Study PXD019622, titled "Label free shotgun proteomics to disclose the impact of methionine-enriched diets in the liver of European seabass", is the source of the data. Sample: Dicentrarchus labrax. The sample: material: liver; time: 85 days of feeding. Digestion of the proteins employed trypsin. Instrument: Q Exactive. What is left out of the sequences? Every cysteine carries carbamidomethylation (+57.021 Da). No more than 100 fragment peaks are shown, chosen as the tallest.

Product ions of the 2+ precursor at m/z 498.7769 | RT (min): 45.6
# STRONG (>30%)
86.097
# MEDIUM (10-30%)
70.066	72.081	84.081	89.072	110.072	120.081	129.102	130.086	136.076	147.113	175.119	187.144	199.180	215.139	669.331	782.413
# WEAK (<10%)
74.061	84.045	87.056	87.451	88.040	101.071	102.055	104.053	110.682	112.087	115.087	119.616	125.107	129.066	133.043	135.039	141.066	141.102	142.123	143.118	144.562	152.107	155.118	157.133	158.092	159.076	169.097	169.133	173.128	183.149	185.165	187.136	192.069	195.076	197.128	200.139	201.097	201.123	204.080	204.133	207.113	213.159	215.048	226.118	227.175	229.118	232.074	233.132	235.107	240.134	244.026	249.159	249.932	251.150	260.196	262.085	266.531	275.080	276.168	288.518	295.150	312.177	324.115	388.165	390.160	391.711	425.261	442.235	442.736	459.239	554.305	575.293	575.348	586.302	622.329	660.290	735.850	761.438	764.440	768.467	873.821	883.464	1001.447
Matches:
1. LTLDELHR | secure
Modified residues: none
Elemental formula: C43H73N13O14
Calculated mass: 995.5400 Da
Bond coverage: 7 of 7
Ion assignments:
175.119  y1 +R
312.177  y2 +H
425.261  y3 +L
554.305  y4 +E
669.331  y5 +D
782.413  y6 +L
391.711  y6++
883.464  y7 +T
442.235  y7++
215.139  b2 +LT
158.092  y1-NH3
295.150  y2-NH3
197.128  b2-H2O
187.144  a2
74.061  imm. T
84.045  imm. E-H2O
86.097  imm. L/I
88.040  imm. D
102.055  imm. E
110.072  imm. H
112.087  imm. R-NH3